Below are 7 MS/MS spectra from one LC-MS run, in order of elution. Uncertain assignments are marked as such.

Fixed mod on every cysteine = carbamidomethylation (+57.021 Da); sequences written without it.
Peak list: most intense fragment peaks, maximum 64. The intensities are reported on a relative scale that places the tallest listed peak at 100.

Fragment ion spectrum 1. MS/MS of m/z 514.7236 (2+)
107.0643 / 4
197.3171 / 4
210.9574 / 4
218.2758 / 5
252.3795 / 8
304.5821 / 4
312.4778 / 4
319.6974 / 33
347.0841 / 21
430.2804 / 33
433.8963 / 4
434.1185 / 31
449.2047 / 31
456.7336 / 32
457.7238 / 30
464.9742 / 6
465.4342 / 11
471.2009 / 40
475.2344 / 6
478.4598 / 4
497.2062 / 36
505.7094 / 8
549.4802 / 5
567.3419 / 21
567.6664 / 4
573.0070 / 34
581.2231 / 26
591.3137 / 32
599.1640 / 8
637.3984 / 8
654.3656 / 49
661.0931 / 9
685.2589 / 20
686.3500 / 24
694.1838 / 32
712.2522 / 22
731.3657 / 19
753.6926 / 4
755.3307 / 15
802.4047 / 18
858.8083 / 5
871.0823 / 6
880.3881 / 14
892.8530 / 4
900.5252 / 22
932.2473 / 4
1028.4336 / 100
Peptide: MY[+79.9663]SHIAAR
Probability correct: 99%
Next best: nothing close
Cleavages seen: 5 of 7 | Protein: Unhealthy ribosome biogenesis protein 2 homolog (URB2, Q14146) | Location: 1431-1438 | Protein's organism: Homo sapiens
Identified fragments: y4+ 430.2804, y5+ 567.3419, y6+ 654.3656, y7++ 449.2047, b4+ 599.1640, b5+ 712.2522, y7-NH3+ 880.3881, a2+ 347.0841, a3+ 434.1185, p-H2O++ 505.7094, p+ 1028.4336

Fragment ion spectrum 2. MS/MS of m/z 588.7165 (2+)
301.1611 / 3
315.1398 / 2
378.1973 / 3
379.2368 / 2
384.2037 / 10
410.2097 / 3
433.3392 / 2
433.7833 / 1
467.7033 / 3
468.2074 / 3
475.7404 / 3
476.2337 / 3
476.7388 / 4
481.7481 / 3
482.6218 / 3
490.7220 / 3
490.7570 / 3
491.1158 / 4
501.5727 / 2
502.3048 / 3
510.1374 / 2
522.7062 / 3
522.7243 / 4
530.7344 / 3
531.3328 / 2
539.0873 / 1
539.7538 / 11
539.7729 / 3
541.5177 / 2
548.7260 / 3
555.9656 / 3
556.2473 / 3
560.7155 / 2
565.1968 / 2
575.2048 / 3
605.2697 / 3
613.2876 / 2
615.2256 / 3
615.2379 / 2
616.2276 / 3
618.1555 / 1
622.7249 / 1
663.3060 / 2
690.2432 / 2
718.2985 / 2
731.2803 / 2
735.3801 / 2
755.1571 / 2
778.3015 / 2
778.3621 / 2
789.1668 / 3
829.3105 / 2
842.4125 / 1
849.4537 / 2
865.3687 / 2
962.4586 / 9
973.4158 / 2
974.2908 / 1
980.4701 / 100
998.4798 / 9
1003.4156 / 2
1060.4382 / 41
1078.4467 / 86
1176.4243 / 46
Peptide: GSS[+79.9663]FRYS[+79.9663]GR
Probability correct: 75%
Next best: GS[+79.9663]SFRYS[+79.9663]GR (prob. 5%); GSS[+79.9663]FRY[+79.9663]SGR (prob. 5%)
Identified fragments, taking the likeliest candidate: y5+ 718.2985, y6+ 865.3687, b5+ 615.2256, b6+ 778.3015, y3-H3PO4+ 301.1611, y6-H3PO4++ 384.2037, y7-H3PO4++ 467.7033, p+ 1176.4243, y7-H3PO4++ 13C 468.2074

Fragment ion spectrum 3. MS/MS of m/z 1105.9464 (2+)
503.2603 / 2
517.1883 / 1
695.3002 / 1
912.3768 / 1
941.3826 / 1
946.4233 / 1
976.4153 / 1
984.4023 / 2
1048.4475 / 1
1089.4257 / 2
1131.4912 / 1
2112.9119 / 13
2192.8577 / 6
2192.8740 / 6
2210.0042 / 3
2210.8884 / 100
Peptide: ENSGPVENGVS[+79.9663]DQEGEEQAR
Probability correct: 60%
Next best: nothing close
Identified fragments: y4+ 503.2603, y8+ 946.4233, y16++ 912.3768, y18++ 984.4023, b7-H2O+ 695.3002, p+ 2210.8884

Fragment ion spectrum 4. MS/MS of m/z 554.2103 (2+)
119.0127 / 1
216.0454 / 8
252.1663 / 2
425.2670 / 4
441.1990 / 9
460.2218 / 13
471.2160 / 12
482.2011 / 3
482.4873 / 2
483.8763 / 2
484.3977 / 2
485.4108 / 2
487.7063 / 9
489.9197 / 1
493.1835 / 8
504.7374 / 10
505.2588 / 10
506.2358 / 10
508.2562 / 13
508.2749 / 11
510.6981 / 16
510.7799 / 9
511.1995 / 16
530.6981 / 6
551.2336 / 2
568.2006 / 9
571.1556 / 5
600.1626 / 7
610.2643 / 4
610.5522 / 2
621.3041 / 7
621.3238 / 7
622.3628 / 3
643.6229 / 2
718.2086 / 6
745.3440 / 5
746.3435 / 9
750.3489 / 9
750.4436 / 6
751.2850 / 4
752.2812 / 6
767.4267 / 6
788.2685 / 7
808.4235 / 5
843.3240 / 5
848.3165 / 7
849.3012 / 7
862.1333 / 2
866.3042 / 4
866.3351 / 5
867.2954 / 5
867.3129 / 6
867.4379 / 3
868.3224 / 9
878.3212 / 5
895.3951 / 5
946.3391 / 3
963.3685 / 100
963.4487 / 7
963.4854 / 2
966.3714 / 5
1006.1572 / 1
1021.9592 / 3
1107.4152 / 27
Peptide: SGPDY[+79.9663]DFAR
Probability correct: 99%
Next best: nothing close
Cleavages seen: 5 of 8 | Protein: Required for excision 1-B domain-containing protein (REX1BD, Q96EN9) | Location: 91-99 | Protein's organism: Homo sapiens
Identified fragments: y4+ 508.2562, y5+ 751.2850, y6+ 866.3042, y7+ 963.3685, y8++ 510.6981, b5+ 600.1626, y6-H2O+ 848.3165, y6-NH3+ 849.3012, y7-NH3+ 946.3391, p+ 1107.4152, immonium Y(ph) 216.0454, y8++ 13C 511.1995

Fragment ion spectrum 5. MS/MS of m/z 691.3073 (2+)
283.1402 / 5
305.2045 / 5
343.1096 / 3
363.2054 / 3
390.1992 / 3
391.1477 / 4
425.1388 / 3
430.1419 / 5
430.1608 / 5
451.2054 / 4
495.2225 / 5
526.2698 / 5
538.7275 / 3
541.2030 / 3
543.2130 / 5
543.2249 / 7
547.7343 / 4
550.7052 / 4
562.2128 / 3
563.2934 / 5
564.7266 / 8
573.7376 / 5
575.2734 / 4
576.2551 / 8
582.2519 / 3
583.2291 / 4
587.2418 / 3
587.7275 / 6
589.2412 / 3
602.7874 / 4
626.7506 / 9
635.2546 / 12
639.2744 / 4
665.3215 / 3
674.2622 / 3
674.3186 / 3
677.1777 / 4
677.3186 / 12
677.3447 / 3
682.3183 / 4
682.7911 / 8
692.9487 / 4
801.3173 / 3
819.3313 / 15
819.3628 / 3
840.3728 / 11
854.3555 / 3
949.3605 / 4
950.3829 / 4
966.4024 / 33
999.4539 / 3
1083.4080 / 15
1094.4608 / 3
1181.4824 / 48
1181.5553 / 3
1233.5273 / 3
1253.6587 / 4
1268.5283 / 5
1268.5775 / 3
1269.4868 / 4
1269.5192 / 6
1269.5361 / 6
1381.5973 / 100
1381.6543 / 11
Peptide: LSSQFENSVY[+79.9663]K
Probability correct: 98%
Next best: nothing close
Cleavages seen: 5 of 10 | Protein: MORC family CW-type zinc finger protein 3 (MORC3, Q14149) | Location: 559-569 | Protein's organism: Homo sapiens
Identified fragments: y6+ 819.3313, y7+ 966.4024, y8+ 1094.4608, y8++ 547.7343, y9+ 1181.4824, y10+ 1268.5283, y6-H2O+ 801.3173, y8-H2O++ 538.7275, y9-H2O++ 582.2519, b6-H2O+ 674.3186, p-NH3++ 682.7911, internal SVY[+79.9663] 430.1419

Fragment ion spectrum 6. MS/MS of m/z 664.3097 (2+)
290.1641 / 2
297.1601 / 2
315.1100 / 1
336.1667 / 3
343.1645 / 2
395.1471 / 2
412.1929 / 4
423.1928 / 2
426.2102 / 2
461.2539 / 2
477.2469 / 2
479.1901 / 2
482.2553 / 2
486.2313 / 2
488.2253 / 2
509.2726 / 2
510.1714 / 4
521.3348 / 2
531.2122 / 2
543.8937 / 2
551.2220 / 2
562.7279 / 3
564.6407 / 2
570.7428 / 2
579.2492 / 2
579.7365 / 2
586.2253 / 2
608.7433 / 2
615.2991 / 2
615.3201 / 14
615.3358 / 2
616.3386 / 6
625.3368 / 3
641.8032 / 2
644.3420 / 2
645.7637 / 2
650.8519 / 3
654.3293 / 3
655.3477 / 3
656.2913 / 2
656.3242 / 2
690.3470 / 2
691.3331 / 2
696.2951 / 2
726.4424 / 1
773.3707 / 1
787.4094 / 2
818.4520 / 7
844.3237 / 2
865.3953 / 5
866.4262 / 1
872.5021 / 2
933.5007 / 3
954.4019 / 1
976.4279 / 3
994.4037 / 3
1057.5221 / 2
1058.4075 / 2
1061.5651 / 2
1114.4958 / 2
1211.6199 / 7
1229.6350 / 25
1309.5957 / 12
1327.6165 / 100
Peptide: ARS[+79.9663]DPLFSAQR
Probability correct: 90%
Next best: nothing close
Cleavages seen: 4 of 10 | Protein: Set1/Ash2 histone methyltransferase complex subunit ASH2 (ASH2L, Q9UBL3) | Location: 314-324 | Protein's organism: Homo sapiens
Identified fragments: y4+ 461.2539, y7+ 818.4520, b3+ 395.1471, b4+ 510.1714, b8+ 954.4019, b4-H3PO4+ 412.1929, p-H3PO4++ 615.3201, p+ 1327.6165

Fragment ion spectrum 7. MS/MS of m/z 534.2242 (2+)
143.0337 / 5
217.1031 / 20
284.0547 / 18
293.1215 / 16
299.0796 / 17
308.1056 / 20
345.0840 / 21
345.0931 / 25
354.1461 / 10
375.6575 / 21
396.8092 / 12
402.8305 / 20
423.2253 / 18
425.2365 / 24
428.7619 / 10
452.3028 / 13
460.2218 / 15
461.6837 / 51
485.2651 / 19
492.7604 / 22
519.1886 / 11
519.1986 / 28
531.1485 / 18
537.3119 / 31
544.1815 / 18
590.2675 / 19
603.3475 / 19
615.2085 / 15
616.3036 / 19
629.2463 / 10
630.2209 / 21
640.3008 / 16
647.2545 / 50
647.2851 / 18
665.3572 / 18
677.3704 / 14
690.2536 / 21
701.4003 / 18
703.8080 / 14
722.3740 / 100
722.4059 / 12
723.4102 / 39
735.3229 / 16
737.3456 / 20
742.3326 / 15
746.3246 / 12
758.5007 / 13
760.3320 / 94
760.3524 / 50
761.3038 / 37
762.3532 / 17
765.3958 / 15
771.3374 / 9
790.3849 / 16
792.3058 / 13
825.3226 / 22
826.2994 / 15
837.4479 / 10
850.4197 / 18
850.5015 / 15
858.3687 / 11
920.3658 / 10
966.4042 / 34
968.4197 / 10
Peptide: FCLQY[+79.9663]TR
Probability correct: 99%
Next best: nothing close
Cleavages seen: 4 of 6 | Protein: Eukaryotic translation initiation factor 3 subunit A (EIF3A, Q14152) | Location: 184-190 | Protein's organism: Homo sapiens
Identified fragments: y3+ 519.1986, y4+ 647.2545, y5+ 760.3320, y6+ 920.3658, b2+ 308.1056, y4-H2O+ 629.2463, y4-NH3+ 630.2209, y5-H2O+ 742.3326

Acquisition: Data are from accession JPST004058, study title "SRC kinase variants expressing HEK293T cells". Organism(s): Homo sapiens. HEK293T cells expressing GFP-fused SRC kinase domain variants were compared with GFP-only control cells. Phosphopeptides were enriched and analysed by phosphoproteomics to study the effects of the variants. Conditions of this sample: strain: HEK293T; material: cell lysate; extract: TiO2 phosphopeptide enrichment. For digestion, trypsin was used.